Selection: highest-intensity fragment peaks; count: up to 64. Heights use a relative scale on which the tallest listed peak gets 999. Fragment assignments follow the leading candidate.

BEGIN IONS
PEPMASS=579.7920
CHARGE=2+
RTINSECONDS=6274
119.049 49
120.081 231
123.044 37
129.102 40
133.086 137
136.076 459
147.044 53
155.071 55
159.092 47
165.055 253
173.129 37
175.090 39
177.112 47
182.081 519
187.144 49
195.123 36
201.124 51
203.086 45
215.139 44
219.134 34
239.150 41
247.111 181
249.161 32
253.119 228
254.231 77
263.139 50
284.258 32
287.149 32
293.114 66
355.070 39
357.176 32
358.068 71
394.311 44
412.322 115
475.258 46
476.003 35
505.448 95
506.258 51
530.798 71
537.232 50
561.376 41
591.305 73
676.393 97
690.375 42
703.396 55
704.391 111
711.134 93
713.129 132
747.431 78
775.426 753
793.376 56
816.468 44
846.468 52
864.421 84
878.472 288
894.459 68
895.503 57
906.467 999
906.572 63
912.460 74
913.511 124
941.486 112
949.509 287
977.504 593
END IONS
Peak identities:
| m/z | ion |
|---|---|
| 120.081 | immonium F |
| 136.076 | immonium Y |
| 159.092 | immonium W |
| 175.090 | AM-CO internal |
| 182.081 | y1 |
| 203.086 | AM internal |
| 253.119 | y2 |
| 287.149 | b2-NH3 |
| 506.258 | y8 2+ |
| 591.305 | b4 |
| 676.393 | a5 |
| 704.391 | b5 |
| 747.431 | a6 |
| 775.426 | b6 |
| 878.472 | a7 |
| 906.467 | b7 |
| 949.509 | a8 |
| 977.504 | b8 |
Hits:
#1 FRTWIAMAY | 99%
Mods: none | Calculated mass: 1157.5692 Da | Precursor error: +0.2 ppm | Cleavages seen: 6 of 8 | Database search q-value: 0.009 | Source protein: E3 ubiquitin-protein ligase RNF213 (RNF213, Q63HN8)

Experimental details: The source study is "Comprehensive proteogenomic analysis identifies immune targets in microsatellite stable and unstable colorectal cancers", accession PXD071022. The specimen is from Homo sapiens. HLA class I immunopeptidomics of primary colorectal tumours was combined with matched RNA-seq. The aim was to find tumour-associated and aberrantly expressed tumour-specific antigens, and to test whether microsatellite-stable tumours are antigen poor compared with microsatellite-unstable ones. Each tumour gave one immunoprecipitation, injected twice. The sample: material: primary tumor tissue (colon); clinical group: colorectal adenocarcinoma; extract: HLA class I peptides (W6/32 immunoprecipitation). The peptides went into the measurement without being digested by a protease. Mass spectrometer used: Orbitrap Ascend.